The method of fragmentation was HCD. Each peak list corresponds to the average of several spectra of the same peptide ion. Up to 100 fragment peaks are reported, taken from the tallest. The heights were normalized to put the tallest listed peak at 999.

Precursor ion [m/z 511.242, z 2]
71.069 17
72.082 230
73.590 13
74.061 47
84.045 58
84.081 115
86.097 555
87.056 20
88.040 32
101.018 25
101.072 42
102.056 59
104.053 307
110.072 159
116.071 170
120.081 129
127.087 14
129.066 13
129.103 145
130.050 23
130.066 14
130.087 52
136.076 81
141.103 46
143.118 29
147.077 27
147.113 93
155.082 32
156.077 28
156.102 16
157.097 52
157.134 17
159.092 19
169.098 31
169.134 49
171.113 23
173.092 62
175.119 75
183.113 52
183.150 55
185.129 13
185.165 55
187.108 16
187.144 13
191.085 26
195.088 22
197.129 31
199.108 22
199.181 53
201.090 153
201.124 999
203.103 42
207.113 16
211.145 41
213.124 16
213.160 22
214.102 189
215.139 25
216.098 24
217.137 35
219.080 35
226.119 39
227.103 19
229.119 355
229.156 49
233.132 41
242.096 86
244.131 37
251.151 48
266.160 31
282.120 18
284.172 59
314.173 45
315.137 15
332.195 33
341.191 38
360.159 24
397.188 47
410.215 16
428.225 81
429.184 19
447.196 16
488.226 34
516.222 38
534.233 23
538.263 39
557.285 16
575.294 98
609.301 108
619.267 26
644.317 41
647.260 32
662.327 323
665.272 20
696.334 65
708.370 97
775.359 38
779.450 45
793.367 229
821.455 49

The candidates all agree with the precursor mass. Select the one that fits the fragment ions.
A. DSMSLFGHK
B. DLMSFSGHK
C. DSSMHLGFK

B
Tally of matched b and y ions: 5 for A, 11 for B and 2 for C.

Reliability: 99%
Matched peaks: 84.081 is K-NH3 immonium | 86.097 is L/I immonium | 88.040 is a1+ | 104.053 is M immonium | 110.072 is H immonium | 120.081 is F immonium | 129.103 is y1-H2O+ | 130.087 is y1-NH3+ | 147.113 is y1+ | 191.085 is internal MS-CO | 195.088 is internal GH | 201.124 is a2+ | 219.080 is internal MS | 229.119 is b2+ | 266.160 is y2-H2O+ | 282.120 is internal SGH | 284.172 is y2+ | 341.191 is y3+ | 360.159 is b3+ | 397.188 is y7++ | 410.215 is y4-H2O+ | 428.225 is y4+ | 429.184 is b4-H2O+ | 447.196 is b4+ | 557.285 is y5-H2O+ | 575.294 is y5+ | 644.317 is y6-H2O+ | 662.327 is y6+ | 775.359 is y7-H2O+ | 793.367 is y7+